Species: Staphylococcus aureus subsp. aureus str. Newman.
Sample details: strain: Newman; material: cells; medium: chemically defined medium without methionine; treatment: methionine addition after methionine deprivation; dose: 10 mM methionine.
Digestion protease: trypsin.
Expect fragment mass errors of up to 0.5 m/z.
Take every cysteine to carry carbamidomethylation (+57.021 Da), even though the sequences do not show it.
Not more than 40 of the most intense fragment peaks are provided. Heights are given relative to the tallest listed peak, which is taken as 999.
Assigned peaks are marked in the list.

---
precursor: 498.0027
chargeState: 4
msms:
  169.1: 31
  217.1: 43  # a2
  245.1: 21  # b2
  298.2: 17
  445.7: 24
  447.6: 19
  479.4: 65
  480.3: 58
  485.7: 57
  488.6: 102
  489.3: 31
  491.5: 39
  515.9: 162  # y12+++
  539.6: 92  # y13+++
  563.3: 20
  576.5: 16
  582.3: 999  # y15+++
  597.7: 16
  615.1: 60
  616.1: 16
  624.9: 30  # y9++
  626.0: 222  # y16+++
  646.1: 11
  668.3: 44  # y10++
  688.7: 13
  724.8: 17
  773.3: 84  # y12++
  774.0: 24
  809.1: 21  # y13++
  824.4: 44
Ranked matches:
1) IMGAAPISEEER[Label:13C(6)15N(4)]ENMK[Label:13C(6)15N(2)]R[Label:13C(6)15N(4)] - 99%
Molecular formula: C62[13C]18H137N15[15N]10O28S2; Calculated mass: 1987.9814 Da; Error: +0.2 ppm; Intensity explained: 72%; Protein match: Chorismate synthase (aroC, A6QH17); Location: 87-103; Protein's organism: Staphylococcus aureus; Order taken from the database: G3-A4, P6-I7, E9-R17